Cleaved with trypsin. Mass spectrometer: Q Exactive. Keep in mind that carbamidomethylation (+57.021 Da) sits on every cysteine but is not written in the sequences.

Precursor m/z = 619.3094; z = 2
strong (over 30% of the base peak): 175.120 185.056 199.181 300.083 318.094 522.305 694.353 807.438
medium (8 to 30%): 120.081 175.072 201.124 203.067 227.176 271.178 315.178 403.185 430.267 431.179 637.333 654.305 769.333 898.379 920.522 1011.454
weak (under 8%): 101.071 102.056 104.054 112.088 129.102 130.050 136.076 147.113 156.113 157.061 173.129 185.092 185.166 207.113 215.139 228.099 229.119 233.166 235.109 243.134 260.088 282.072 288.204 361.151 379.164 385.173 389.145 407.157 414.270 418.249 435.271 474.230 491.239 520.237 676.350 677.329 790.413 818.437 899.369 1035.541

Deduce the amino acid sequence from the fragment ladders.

The precursor's neutral mass is 1236.604 Da, given m/z 619.3094 and charge 2+.

Take water plus a proton (19.018) as the start and read the y series from the C-terminus:
y1 175.120: +156.102 = R
y2 288.204: +113.084 = L/I
y3 435.271: +147.067 = F
y4 522.305: +87.034 = S
y5 637.333: +115.028 = D
y6 694.353: +57.020 = G
y7 807.438: +113.085 = L/I
y8 920.522: +113.084 = L/I
y9 1035.541: +115.019 = D
Subtract the last y ion from the whole peptide (MH+): 202.07 = a gap that could be A + M, or D + S

b series read N-terminus first; origin at a proton (1.007):
b2 203.067: +202.060 = a gap that could be A + M, or D + S
b3 318.094: +115.027 = D
b4 431.179: +113.085 = L/I

That gives [202.060]DLLGDSFLR; these steps do not settle the rest. Each L may be isoleucine.

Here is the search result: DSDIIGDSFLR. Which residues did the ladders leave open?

DS weighs 202.059, for the gap of 202.060.
Peptide mass: 1236.599 Da (calculated).

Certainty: 0.99
Labelled peaks:
694.353 y(6)
807.438 y(7)
318.094 b(3)
300.083 b(3)-18
522.305 y(4)
185.056 b(2)-18
175.120 y(1)
201.124 int(DI-28)
120.081 Imm-F
203.067 b(2)
175.072 a(2)
403.185 a(4)
920.522 y(8)
431.179 b(4)
271.178 y(2)-17
637.333 y(5)
235.109 int(SF)
229.119 int(DI)
260.088 int(GDS)
207.113 int(SF-28)
418.249 y(3)-17
435.271 y(3)
1035.541 y(9)
407.157 int(GDSF)
677.329 y(6)-17
288.204 y(2)
790.413 y(7)-17
112.088 Imm-R-17
Likely also present: LILEDYMGQR (2+), giving b(2) 227.176, y(4) 491.239, y(5) 654.305, y(6) 769.333, y(7) 898.379, y(8) 1011.454